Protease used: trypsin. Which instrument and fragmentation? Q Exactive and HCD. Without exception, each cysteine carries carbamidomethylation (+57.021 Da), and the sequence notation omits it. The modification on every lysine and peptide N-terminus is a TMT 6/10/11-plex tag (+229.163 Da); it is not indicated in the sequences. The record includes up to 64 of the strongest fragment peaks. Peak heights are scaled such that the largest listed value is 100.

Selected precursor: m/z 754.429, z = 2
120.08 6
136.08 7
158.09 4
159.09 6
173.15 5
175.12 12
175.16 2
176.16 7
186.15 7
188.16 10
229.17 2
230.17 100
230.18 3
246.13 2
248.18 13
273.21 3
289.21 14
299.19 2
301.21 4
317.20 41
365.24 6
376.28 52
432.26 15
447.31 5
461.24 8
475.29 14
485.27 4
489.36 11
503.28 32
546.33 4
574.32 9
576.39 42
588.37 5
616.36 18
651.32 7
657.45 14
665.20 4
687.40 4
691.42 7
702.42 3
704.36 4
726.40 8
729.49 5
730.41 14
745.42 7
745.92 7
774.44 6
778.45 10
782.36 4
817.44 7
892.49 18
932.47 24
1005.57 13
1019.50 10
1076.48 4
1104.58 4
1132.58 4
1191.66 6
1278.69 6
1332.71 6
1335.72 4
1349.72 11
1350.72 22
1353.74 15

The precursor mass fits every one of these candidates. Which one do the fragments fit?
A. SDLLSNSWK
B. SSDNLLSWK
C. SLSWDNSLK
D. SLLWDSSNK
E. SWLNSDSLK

Candidate E: SWLNSDSLK.

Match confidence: near certain
Peak labels:
immonium W: 159.09
whole tag: 230.17
a(1): 289.21
b(1): 317.20
y(1): 376.28
a(2): 475.29
b(2)-H2O: 485.27
y(2): 489.36
b(2): 503.28
y(3): 576.39
a(3): 588.37
b(3): 616.36
y(4): 691.42
a(4): 702.42
b(4): 730.41
prec-H2O++: 745.42
prec-NH3++: 745.92
y(5): 778.45
b(5): 817.44
y(6): 892.49
b(6): 932.47
y(7): 1005.57
b(7): 1019.50
a(8): 1104.58
b(8): 1132.58
y(8): 1191.66